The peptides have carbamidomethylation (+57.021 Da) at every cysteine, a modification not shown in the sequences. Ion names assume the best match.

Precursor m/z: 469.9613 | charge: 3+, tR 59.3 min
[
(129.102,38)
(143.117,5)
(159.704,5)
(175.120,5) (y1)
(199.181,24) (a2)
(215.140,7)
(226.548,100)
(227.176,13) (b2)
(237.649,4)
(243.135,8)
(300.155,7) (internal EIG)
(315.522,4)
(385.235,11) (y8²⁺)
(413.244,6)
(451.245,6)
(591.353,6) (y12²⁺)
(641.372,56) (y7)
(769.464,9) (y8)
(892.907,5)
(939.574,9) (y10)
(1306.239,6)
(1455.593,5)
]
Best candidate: LLEIGIKPAGLGAR
Assignment confidence: 90%
Intensity explained: 41%
Bonds covered: 5 of 13
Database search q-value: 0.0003
Order not shown by the fragments: E3-I4, G5-I6, P8-A13

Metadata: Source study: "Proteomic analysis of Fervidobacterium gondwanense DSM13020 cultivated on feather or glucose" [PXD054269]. The origin of the sample is Fervidobacterium gondwanense DSM 13020. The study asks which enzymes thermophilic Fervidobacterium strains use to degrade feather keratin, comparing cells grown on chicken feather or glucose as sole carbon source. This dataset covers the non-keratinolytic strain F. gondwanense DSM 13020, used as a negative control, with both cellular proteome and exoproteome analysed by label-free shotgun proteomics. Sample details: strain: DSM 13020; genome: CP126501. Enzymatic digestion was performed using trypsin. Recorded on Orbitrap Exploris 480.